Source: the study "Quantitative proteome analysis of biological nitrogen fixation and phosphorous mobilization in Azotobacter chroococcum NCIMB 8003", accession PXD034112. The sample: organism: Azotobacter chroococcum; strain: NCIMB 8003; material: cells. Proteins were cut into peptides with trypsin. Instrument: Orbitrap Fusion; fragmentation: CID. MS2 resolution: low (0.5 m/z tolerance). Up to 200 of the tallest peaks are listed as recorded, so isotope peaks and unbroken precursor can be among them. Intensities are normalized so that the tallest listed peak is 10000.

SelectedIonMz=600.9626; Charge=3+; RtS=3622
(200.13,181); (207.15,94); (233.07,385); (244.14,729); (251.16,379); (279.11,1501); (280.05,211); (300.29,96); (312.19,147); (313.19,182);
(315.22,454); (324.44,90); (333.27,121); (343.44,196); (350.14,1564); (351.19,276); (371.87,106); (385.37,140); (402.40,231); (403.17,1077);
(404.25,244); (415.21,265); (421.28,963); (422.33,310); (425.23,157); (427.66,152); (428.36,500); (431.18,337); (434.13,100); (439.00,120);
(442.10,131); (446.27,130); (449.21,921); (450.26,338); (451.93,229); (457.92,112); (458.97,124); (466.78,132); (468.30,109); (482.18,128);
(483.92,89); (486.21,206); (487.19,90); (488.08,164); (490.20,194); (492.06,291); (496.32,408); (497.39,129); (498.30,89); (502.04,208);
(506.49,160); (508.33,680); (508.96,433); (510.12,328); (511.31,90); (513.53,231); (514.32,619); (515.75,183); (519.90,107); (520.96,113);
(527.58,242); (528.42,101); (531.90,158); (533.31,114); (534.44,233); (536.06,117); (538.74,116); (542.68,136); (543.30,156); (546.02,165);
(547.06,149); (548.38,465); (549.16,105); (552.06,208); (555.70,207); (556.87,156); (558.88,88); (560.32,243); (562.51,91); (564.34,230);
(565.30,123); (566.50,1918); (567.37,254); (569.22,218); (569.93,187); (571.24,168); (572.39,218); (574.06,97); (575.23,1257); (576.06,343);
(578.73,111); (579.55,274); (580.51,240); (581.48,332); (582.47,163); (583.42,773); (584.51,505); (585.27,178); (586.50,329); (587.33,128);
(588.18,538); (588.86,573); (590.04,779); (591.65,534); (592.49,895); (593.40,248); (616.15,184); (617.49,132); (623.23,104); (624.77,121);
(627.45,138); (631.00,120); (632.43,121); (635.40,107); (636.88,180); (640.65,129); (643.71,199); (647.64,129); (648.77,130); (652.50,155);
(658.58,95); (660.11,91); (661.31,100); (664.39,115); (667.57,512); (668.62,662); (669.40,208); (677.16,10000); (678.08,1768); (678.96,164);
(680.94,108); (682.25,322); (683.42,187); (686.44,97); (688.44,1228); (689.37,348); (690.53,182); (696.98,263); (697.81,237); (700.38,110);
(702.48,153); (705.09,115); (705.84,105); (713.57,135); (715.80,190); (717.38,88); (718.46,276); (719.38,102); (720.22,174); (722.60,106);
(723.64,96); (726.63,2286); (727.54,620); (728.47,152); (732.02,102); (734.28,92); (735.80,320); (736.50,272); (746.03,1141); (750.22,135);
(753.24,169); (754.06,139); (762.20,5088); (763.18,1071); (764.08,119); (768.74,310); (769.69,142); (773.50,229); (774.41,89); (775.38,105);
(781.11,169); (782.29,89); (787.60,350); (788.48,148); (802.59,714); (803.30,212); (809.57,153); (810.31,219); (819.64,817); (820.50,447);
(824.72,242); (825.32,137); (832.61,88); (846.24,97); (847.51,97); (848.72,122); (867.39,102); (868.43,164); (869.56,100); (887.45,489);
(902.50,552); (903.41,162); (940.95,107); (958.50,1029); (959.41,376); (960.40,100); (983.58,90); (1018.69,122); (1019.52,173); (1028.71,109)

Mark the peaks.
496.32 -> y4 | 677.16 -> y11^2 | 726.63 -> y12^2 +V | 762.20 -> y13^2 +A | 819.64 -> y14^2 +D | 279.11 -> b2 +YD | 350.14 -> b3 +A | 449.21 -> b4 +V | 251.16 -> a2 | 421.28 -> a4 | 351.19 -> b3 M+1 | 450.26 -> b4 M+1 | 497.39 -> y4 M+1

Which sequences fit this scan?
YDAVC(+57.02)PLDNAWALHR
How sure: 99%